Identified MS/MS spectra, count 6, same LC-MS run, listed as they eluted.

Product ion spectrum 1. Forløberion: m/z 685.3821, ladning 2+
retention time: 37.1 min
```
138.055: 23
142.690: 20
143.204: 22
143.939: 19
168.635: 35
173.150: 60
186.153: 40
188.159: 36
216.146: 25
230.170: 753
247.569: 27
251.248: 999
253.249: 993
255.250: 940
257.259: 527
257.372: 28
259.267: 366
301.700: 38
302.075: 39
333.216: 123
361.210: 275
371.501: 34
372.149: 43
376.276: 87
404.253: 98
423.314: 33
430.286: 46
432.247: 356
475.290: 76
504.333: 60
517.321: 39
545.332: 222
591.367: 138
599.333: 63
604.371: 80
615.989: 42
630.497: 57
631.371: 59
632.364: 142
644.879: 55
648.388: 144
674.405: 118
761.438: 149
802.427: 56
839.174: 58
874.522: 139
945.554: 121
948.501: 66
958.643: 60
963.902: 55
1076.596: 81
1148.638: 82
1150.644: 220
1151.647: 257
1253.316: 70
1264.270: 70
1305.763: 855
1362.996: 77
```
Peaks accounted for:
whole tag: 230.170
a1: 333.216
b1: 361.210
y1: 376.276
a2: 404.253
b2: 432.247
y2: 504.333
b3: 545.332
y3: 591.367
a4: 604.371
b4: 632.364
y4-CH4SO: 674.405
y5-CH4SO: 761.438
y6-CH4SO: 874.522
y7-CH4SO: 945.554
Shortlist: {"[TMT6plex]-MALSM[Oxidation]SQK[TMT6plex]": "almost certain, 99%"}
Mods: a TMT 6/10/11-plex tag on the N-terminus, oxidation on M5 and a TMT 6/10/11-plex tag on K8
Molecular formula: C52[13C]8H106N12[15N]2O17S2
Measured neutral mass: 1368.750 Da

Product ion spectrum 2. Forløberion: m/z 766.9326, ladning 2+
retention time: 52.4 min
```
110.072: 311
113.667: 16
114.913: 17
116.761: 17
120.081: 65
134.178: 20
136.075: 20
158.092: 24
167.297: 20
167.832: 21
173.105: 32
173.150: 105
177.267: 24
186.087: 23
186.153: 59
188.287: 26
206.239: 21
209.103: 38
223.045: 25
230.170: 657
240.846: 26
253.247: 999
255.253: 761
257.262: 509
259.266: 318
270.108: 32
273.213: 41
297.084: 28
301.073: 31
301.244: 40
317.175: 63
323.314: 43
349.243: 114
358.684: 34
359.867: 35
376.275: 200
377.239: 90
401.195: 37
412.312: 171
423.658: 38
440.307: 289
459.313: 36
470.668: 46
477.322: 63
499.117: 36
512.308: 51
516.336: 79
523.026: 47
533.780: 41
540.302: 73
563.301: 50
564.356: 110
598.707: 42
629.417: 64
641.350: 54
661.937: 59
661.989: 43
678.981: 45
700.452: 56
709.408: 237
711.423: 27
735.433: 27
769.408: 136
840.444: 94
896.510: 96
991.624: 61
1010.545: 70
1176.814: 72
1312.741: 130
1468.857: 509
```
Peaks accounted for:
immonium F: 120.081
immonium Y: 136.075
whole tag: 230.170
a1: 349.243
y1: 376.275
b1: 377.239
y2-CH4SO: 459.313
a2: 512.308
y3-CH4SO: 516.336
b2: 540.302
y3-NH3: 563.301
y4-CH4SO: 629.417
b3: 641.350
y5-CH4SO: 700.452
b4: 769.408
b5: 840.444
b7: 1010.545
Shortlist: {"[TMT6plex]-FYTQALGM[Oxidation]K[TMT6plex]": "highly likely, 90%"}
Mods: a TMT 6/10/11-plex tag on the N-terminus, oxidation on M8 and a TMT 6/10/11-plex tag on K9
Molecular formula: C65[13C]8H115N13[15N]2O18S
Species: Pisum sativum
Measured neutral mass: 1531.851 Da

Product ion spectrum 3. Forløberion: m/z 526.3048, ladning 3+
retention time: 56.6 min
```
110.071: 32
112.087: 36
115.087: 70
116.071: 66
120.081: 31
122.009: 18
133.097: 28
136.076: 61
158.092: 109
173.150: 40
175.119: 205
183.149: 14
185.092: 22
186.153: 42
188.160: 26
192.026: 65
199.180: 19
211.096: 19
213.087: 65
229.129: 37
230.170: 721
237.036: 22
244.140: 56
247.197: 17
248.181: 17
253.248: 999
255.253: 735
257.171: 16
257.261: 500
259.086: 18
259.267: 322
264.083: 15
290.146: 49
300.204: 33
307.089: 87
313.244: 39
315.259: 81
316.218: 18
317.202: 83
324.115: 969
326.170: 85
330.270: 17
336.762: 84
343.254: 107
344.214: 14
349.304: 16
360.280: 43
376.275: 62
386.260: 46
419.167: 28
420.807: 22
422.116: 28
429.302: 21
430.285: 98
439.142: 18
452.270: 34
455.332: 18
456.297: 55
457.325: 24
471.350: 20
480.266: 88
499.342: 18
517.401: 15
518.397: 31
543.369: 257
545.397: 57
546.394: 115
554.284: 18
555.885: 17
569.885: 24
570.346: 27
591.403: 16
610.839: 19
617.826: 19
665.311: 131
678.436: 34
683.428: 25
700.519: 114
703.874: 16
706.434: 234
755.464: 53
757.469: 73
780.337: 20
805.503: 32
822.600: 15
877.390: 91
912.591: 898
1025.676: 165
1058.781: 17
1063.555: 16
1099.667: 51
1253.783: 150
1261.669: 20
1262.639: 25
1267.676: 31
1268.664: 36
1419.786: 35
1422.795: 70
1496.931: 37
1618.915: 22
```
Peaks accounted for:
immonium R-NH3: 112.087
y1-NH3: 158.092
y1: 175.119
whole tag: 230.170
y2-NH3: 307.089
a1: 315.259
y2: 324.115
int(PDL): 326.170
b1: 343.254
y3-NH3: 422.116
y3: 439.142
int(PDLID): 554.284
b6²⁺: 569.885
int(K[+229.1629]PD): 570.346
y8²⁺: 617.826
y5: 665.311
int(K[+229.1629]PDL): 683.428
b2: 700.519
y6: 780.337
y7: 877.390
b4: 912.591
b5: 1025.676
b7: 1253.783
Shortlist: {"[+229.1629]-LK[+229.1629]PDLIDC[+45.9877]R": "highly likely, 90%"}
Species: Pisum sativum
Measured neutral mass: 1575.893 Da

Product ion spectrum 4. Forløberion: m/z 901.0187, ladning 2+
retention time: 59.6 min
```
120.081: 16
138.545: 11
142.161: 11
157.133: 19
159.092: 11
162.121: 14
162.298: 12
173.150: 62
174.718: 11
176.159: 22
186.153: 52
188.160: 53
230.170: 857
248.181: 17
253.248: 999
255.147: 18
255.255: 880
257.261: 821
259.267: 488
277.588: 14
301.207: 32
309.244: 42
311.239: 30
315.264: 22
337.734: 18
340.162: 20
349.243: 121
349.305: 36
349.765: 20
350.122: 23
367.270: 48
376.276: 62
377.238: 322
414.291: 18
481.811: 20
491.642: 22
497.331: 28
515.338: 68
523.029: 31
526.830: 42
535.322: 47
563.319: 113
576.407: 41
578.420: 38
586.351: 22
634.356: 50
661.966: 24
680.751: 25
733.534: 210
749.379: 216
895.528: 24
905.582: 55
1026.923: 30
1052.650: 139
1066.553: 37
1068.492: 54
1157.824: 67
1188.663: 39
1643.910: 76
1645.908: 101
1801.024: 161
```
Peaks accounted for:
immonium F: 120.081
immonium W: 159.092
whole tag: 230.170
a1: 349.243
y1: 376.276
b1: 377.238
y5²⁺: 526.830
a2: 535.322
b2: 563.319
b3: 634.356
y2: 733.534
b4: 749.379
y4: 905.582
y5: 1052.650
b7: 1068.492
precursor: 1801.024
Shortlist: {"[TMT6plex]-FWADFGDK[TMT6plex]K[TMT6plex]": "almost certain, 99%"}
Mods: a TMT 6/10/11-plex tag on the N-terminus, a TMT 6/10/11-plex tag on K8 and a TMT 6/10/11-plex tag on K9
Molecular formula: C78[13C]12H132N15[15N]3O20
Measured neutral mass: 1800.023 Da

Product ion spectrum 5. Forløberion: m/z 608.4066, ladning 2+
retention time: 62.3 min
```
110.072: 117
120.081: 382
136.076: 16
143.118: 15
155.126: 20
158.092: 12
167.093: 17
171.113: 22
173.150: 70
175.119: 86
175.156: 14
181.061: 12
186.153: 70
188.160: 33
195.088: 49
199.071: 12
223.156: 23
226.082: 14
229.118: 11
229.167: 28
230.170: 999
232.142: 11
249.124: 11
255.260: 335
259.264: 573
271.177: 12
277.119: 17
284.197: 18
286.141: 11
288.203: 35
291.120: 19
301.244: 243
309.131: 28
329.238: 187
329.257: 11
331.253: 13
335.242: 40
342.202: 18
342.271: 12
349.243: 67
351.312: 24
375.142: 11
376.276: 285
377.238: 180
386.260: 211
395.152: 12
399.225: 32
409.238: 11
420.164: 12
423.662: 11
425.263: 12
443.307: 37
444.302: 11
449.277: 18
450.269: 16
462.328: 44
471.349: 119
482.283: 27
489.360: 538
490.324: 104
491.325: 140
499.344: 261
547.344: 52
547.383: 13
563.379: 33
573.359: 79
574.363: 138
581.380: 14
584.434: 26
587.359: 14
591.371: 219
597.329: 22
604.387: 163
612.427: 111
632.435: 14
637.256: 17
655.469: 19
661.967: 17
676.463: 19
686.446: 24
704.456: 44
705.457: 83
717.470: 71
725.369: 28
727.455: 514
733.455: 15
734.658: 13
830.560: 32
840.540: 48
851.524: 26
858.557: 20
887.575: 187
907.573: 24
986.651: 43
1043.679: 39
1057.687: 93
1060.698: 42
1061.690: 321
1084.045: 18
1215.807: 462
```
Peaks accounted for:
whole tag: 230.170
int(GLL): 284.197
a1: 301.244
b1: 329.238
int(LLD): 342.202
y1: 376.276
b2: 386.260
int(GLLD): 399.225
a3: 471.349
y2: 489.360
b3: 499.344
a4: 584.434
y3-NH3: 587.359
y3: 604.387
b4: 612.427
y4: 717.470
b5: 727.455
y5: 830.560
b6: 840.540
y6: 887.575
precursor: 1215.807
Shortlist: {"[TMT6plex]-VGLLDIK[TMT6plex]": "almost certain, 99%"}
Mods: a TMT 6/10/11-plex tag on the N-terminus and a TMT 6/10/11-plex tag on K7
Molecular formula: C51[13C]8H104N10[15N]2O14
Species: Pisum sativum
Measured neutral mass: 1214.799 Da
Apparently also in the isolation window: [TMT6plex]-FLTLFENENGHIR, 3+, precursor 606.99. Ions: y1 175.119, y2 288.203, y3 425.263, y4 482.283, b2 490.324, b3 591.371, b4 704.456, y6 725.369, b5 851.524

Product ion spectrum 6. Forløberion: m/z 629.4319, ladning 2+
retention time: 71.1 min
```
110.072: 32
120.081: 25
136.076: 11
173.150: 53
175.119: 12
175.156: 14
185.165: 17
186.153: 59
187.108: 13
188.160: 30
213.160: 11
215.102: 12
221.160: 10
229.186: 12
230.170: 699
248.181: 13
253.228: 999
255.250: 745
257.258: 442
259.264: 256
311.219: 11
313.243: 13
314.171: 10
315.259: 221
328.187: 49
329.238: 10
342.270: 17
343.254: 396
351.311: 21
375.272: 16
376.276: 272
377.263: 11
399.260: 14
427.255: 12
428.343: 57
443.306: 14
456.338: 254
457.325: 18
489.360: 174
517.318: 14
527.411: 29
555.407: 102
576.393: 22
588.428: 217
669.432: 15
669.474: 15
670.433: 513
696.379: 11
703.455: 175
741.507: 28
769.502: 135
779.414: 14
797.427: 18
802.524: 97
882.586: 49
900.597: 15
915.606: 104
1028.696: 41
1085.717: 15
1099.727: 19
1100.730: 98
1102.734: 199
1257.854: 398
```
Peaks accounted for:
whole tag: 230.170
int(VDV): 314.171
a1: 315.259
int(LVD): 328.187
b1: 343.254
y1: 376.276
int(LVDV): 427.255
a2: 428.343
b2: 456.338
y2: 489.360
a3: 527.411
b3: 555.407
y3: 588.428
b4: 670.433
y4: 703.455
a5: 741.507
b5: 769.502
y5: 802.524
b6: 882.586
y6: 915.606
precursor: 1257.854
Shortlist: {"[TMT6plex]-LLVDVLK[TMT6plex]": "almost certain, 99%"}
Mods: a TMT 6/10/11-plex tag on the N-terminus and a TMT 6/10/11-plex tag on K7
Molecular formula: C54[13C]8H110N10[15N]2O14
Measured neutral mass: 1256.849 Da

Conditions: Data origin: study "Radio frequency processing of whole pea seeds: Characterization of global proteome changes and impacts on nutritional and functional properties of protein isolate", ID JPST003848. The sample was sourced from Lathyrus oleraceus subsp. oleraceus. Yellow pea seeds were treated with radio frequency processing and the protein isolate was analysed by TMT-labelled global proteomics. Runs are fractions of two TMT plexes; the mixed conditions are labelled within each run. Sample conditions: material: seed protein isolate. Enzyme used for proteolysis: trypsin. Spectrometer: Q Exactive.